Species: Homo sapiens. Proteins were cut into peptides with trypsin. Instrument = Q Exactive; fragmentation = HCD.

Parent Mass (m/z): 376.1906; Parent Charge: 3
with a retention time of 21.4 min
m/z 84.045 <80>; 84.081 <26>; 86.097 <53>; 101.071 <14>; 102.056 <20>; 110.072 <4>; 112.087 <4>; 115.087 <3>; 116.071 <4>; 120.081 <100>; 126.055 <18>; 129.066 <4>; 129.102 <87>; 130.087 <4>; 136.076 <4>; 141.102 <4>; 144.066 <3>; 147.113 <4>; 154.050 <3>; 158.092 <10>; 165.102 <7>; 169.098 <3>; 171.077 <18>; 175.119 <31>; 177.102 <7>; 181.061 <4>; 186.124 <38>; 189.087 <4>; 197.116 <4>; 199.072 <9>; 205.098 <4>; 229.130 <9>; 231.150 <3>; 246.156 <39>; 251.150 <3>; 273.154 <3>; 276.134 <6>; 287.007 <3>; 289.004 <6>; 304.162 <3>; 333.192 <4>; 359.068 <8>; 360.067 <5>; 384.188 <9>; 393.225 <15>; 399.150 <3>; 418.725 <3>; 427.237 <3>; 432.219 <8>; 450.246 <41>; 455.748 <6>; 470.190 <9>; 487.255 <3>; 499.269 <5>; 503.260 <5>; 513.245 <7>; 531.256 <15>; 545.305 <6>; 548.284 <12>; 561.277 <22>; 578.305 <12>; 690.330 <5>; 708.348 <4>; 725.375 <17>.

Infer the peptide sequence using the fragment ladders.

The precursor has m/z 376.1906 and charge 3+, which gives a neutral mass of 1125.550 Da.

y fragments, read from the C-terminus, starting with one water and one proton (19.018):
y1 175.119: +156.101 = R
y2 246.156: +71.037 = A
y3 393.225: +147.069 = F
y4 450.246: +57.021 = G
y5 578.305: +128.059 = Q
y6 725.375: +147.070 = F
Interval from the last y ion to the full peptide (MH+): 401.18 = an unread stretch

So far the sequence reads <401.18>FQGFAR, with masses in place of the unread parts.

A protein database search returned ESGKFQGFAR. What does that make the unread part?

- ESGK: calculated 401.191, observed 401.18
Its calculated mass is 1125.557 Da, and the precursor gives 1125.550.

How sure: 99%
Fragment matches: 175.119 = y_1 | 246.156 = y_2 | 393.225 = y_3 | 197.116 = y_3^2 | 450.246 = y_4 | 578.305 = y_5 | 725.375 = y_6 | 427.237 = y_7^2 | 455.748 = y_8^2 | 499.269 = y_9^2 | 158.092 = y_1-17 | 229.130 = y_2-17 | 561.277 = y_5-17 | 708.348 = y_6-17 | 418.725 = y_7-17^2 | 199.072 = b_2-18 | 384.188 = b_4-18 | 531.256 = b_5-18 | 102.056 = a_1 | 189.087 = a_2 | 177.102 = internal GF-28 | 186.124 = internal GK | 205.098 = internal GF | 273.154 = internal SGK | 276.134 = internal FQ | 333.192 = internal GKF | 84.045 = imm E-18 | 84.081 = imm K-17 | 101.071 = imm Q | 112.087 = imm R-17 | 120.081 = imm F